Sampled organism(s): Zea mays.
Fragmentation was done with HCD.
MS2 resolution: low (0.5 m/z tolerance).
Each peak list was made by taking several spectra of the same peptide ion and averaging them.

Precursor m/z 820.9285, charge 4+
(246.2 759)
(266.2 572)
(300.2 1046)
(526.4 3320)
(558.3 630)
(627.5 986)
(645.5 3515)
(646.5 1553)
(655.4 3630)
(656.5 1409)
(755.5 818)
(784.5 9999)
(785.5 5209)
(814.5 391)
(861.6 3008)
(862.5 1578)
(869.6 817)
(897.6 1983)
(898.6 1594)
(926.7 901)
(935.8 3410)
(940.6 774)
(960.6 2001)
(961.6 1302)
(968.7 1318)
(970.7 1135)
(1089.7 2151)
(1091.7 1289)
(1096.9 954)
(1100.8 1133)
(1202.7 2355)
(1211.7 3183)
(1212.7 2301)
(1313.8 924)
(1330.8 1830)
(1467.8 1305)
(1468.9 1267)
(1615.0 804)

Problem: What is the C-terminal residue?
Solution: It is arginine (R).

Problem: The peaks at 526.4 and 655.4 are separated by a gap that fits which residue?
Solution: The spacing comes out at 129.0. That corresponds to glutamate (E), residue mass 129.0.

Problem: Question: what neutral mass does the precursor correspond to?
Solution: By the relation M = (m/z − 1.00728) × 4, M is 3279.685 Da.

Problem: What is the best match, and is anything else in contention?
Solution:
#1 RGAAAVEELADAGLSGVVFHQLEVTDAQSIAR: very strong

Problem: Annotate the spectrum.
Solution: 246.2 -> y2 | 645.5 -> y6 | 861.6 -> y8 | 960.6 -> y9 | 1089.7 -> y10 | 1202.7 -> y11 | 1330.8 -> y12 | 1467.8 -> y13 | 1615.0 -> y14 | 935.8 -> y17(2+) | 526.4 -> b6 | 655.4 -> b7 | 897.6 -> b9 | 968.7 -> b10 | 1211.7 -> b13 | 1096.9 -> b22(2+) | 926.7 -> y17-H2O(2+) | 869.6 -> a9 | 940.6 -> a10 | 627.5 -> y6-H2O or a7 | 784.5 -> b8 or b17(2+) | 1313.8 -> y25(2+) or y12-NH3 | 646.5 -> y6 isotope | 656.5 -> b7 isotope | 862.5 -> y8 isotope | 961.6 -> y9 isotope | 1212.7 -> b13 isotope

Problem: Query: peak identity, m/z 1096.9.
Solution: Ion b22(2+) is the peak at m/z 1096.9: the first 22 residues (RGAAAVEELADAGLSGVVFHQL), charge 2+.

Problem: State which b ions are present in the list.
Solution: b6, b7, b9, b10, b13 and b22.

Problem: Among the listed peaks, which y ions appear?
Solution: y2, y6, y8, y9, y10, y11, y12, y13, y14 and y17.